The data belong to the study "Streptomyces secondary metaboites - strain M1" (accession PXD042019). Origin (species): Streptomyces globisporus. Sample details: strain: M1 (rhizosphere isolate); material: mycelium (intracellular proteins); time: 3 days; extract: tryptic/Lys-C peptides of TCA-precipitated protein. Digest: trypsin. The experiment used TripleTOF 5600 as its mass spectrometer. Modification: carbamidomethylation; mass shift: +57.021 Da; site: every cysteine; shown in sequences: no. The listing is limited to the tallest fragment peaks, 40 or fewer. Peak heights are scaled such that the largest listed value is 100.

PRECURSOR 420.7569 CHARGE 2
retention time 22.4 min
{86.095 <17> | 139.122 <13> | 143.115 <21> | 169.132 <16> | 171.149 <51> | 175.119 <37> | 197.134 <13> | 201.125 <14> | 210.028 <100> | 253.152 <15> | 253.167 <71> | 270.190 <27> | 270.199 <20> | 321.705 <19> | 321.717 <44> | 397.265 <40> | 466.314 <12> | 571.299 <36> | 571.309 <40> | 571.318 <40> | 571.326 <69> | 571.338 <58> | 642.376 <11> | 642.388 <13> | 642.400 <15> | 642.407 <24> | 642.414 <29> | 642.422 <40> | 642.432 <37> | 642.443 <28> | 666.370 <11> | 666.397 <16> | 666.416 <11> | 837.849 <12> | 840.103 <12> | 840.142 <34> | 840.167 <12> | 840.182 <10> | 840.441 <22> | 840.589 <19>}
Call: LRPVAER
Posterior probability: 0.80
Competing matches: none close
Observed mass: 839.499 Da
Peaks accounted for: L/I immonium at 86.095 | y1 at 175.119 | b2-NH3 at 253.167 | b2 at 270.190 | b4 at 466.314 | y5 at 571.318 | b6 at 666.397